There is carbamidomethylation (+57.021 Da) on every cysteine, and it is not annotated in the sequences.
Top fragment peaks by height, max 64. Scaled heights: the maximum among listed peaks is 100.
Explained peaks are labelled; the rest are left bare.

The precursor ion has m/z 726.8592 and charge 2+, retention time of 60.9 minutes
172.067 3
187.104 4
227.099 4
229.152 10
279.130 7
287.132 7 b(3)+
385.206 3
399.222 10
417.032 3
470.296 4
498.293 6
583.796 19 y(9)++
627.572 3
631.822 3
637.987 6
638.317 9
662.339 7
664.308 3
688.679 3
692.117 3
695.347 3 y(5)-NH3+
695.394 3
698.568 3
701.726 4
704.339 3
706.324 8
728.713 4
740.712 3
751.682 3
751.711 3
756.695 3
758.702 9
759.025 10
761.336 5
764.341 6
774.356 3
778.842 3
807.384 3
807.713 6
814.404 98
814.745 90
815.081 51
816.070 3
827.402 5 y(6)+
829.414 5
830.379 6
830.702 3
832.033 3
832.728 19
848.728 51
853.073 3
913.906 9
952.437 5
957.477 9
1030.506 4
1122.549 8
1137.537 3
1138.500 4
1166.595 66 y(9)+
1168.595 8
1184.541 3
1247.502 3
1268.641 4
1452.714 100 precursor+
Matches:
- NATPELDFNIYR [uncertain]
Precursor neutral mass: 1451.704 Da

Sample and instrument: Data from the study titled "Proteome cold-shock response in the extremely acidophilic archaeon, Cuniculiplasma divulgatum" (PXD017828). The specimen is from Cuniculiplasma divulgatum. Sample details: strain: S5 (JCM 30642T); material: cells; medium: modified DSMZ medium 88. Digest: trypsin.